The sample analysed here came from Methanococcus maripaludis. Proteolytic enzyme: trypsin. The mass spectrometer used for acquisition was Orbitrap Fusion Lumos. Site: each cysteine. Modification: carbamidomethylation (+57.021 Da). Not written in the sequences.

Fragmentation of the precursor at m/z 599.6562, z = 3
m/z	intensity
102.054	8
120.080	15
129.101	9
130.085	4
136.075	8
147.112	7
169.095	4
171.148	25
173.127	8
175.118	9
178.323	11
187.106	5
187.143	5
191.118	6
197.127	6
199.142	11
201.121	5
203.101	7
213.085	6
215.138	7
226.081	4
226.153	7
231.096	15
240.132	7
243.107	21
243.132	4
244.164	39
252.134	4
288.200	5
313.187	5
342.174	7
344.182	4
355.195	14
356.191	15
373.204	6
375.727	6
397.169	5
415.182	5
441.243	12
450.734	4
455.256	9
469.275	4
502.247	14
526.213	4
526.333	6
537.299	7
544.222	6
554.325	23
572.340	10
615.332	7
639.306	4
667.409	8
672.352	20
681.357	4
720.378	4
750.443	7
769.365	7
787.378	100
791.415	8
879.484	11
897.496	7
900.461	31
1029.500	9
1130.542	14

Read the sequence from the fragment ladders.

For precursor m/z 599.6562 and charge 3+: neutral mass 1795.947 Da.

Beginning at water plus a proton (19.018), read the y ions from the C-terminus:
y1 147.112: +128.094 = K
y2 244.164: +97.052 = P
y3 373.204: +129.040 = E
y4 502.247: +129.043 = E
y5 615.332: +113.085 = L/I
y6 672.352: +57.020 = G
y7 787.378: +115.026 = D
y8 900.461: +113.083 = L/I
y9 1029.500: +129.039 = E
y10 1130.542: +101.042 = T
From the final y ion to the full peptide (MH+): 666.41 = a gap (residues unknown)

b series (read from the N-terminus; start 1.007, a proton):
b2 199.142: +198.135 = maybe V + V
b3 313.187: +114.045 = N
b4 441.243: +128.056 = Q
b5 554.325: +113.082 = L/I
b6 667.409: +113.084 = L/I
b8 897.496: +230.087 = a gap that may be E + T (this step gives no order)

These steps get as far as {198.135}NQLLTELDGLEEPK, leaving the gaps open. Read L as L or I.

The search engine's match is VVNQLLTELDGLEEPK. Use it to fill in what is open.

The gap of 198.135 is VV, calculated 198.137.
Total: 1795.957 Da calculated, 1795.947 Da from the precursor.

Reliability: 99%
Peak annotations:
787.378: y7
244.164: y2
900.461: y8
171.148: a2
554.325: b5
243.107: internal-NQ
672.352: y6
231.096: internal-TE
356.191: internal-NQL
502.247: y4
1130.542: y10
355.195: y3-H2O
441.243: b4
199.142: b2
879.484: b8-H2O
129.101: y1-H2O
1029.500: y9
455.256: internal-VNQL
667.409: b6
102.054: Imm-E
203.101: internal-TE-CO
750.443: b7-H2O
897.496: b8
215.138: internal-LT
342.174: internal-VNQ
147.112: y1
769.365: y7-H2O
537.299: b5-NH3
226.153: y2-H2O
615.332: y5
373.204: y3
197.127: internal-LT-H2O
526.333: a5
213.085: internal-TE-H2O
415.182: internal-ELDG
187.106: y3^2
187.143: internal-LT-CO
313.187: b3
243.132: internal-EL
469.275: internal-NQLL
344.182: internal-LTE
130.085: y1-NH3
450.734: y8^2